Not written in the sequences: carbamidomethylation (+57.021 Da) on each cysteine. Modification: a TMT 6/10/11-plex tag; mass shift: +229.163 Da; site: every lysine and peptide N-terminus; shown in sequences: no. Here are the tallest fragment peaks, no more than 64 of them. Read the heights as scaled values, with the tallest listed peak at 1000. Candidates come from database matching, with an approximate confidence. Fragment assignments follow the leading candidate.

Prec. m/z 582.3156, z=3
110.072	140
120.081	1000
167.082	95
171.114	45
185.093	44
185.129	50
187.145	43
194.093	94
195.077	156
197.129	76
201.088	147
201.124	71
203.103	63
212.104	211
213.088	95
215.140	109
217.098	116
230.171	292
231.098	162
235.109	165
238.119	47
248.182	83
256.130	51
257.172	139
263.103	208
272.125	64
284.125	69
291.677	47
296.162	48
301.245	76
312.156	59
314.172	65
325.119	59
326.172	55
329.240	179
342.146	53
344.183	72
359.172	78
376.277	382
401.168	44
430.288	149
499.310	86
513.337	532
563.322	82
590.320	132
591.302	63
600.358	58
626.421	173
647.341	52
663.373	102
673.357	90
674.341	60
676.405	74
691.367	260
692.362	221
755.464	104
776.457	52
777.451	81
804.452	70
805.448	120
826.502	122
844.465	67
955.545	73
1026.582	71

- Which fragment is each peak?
  m/z 376.28: y1 +K
m/z 329.24: b1 +V
m/z 430.29: b2 +T
m/z 590.32: b3 +C
m/z 691.37: b4 +T
m/z 804.45: b5 +L
m/z 673.36: b4-H2O
m/z 301.25: a1
m/z 663.37: a4
m/z 776.46: a5
m/z 230.17: cleaved tag
m/z 692.36: b4 iso1

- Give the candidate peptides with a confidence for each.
  #1 VTCTLDEGTYK, probability 90%

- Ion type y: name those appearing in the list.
  y1.

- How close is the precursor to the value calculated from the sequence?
  The calculated m/z is 582.3112, so the error is +7.5 ppm.

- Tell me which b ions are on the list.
  b1, b2, b3, b4 and b5.

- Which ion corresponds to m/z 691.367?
  Peak m/z 691.367 -> b4: the first 4 residues (VTCT), charge 1+.